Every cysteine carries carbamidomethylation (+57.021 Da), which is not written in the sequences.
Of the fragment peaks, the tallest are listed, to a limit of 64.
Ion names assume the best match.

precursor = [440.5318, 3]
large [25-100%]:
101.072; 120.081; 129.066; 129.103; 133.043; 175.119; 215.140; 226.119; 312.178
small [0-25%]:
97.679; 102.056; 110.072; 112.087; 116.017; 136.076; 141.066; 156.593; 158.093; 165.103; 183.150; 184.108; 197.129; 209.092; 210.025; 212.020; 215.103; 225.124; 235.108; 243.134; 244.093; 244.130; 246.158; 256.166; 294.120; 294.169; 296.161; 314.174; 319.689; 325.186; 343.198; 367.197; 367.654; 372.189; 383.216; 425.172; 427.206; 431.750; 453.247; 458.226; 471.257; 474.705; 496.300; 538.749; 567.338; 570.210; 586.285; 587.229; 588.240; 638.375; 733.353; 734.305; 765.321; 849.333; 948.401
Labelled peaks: 175.119 [y1 +R], 312.178 [y2 +H], 156.593 [y2^2], 427.206 [y3 +D], 294.120 [y4^2 +C], 734.305 [y5 +F], 367.654 [y5^2], 849.333 [y6 +D], 425.172 [y6^2], 948.401 [y7 +V], 474.705 [y7^2], 538.749 [y8^2 +K], 129.066 [b2 +GA], 244.093 [b3 +D], 372.189 [b4 +K], 471.257 [b5 +V], 586.285 [b6 +D], 733.353 [b7 +F], 158.093 [y1-17], 294.169 [y2-18], 570.210 [y4-17], 453.247 [b5-18], 101.072 [a2], 215.103 [internal-VD], 244.130 [internal-DK], 343.198 [internal-DKV], 458.226 [internal-DKVD], 110.072 [imm(H)], 112.087 [imm(R-17)], 120.081 [imm(F)], 133.043 [imm(C(cam))]
Top hit: GADKVDFCDHR
Assignment confidence: very high, 99%
Other candidates: none
PTMs: only the fixed ones | Molecular formula: C54H82N18O19S | Calculated mass: 1318.5724 Da | Share of listed intensity explained: 62% | Backbone bonds with an ion: 9 of 10 | Protein match: Uncharacterized protein (LtaPh_3510900, A0A640KU04) | Neutral mass: 1318.574 Da
Probably co-isolated: ELAALHAR (2+), giving 243.134 [b2], 246.158 [y2], 314.174 [b3], 383.216 [y3], 496.300 [y4], 567.338 [y5], 638.375 [y6]

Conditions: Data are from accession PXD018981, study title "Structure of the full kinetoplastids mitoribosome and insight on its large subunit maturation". The study covers Leishmania tarentolae and Trypanosoma cruzi cruzi. The digestion used trypsin. Acquisition: HCD on Q Exactive.